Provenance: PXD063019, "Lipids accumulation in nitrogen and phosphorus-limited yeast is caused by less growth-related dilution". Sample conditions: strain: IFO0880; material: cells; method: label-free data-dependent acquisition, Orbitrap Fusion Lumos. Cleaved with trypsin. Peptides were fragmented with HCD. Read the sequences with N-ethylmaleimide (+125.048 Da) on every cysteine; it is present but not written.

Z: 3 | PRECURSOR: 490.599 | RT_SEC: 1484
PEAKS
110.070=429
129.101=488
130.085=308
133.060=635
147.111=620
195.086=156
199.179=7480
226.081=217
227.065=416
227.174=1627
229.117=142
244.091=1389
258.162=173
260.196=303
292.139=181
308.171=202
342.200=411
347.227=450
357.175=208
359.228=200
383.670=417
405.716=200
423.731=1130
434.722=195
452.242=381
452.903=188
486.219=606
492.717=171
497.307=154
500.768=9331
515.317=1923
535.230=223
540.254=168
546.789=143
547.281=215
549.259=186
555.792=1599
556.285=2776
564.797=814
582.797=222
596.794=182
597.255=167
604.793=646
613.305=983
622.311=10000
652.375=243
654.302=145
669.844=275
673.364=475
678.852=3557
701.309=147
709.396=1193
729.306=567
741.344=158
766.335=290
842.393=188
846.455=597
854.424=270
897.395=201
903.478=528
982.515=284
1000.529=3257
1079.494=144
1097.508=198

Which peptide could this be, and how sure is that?
LIDQPGHGHPASLK (0.99)

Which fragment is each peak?
H immonium 110.070; y1-H2O 129.101; y1-NH3 130.085; y1 147.111; int(GH) 195.086; a2 199.179; b2 227.174; int(ID) 229.117; int(DQ) 244.091; y5++ 258.162; y2 260.196; int(PGH) 292.139; b3 342.200; y3 347.227; int(IDQ) 357.175; y8++ 423.731; y9++ 452.242; y13+++ 452.903; int(PGHGH) 486.219; y5-H2O 497.307; y10++ 500.768; y5 515.317; y11-H2O++ 555.792; y11-NH3++ 556.285; y11++ 564.797; b12-H2O++ 596.794; y12-H2O++ 613.305; y12++ 622.311; y6 652.375; y13-H2O++ 669.844; y13++ 678.852; y7 709.396; y8 846.455; y9 903.478; y10-H2O 982.515; y10 1000.529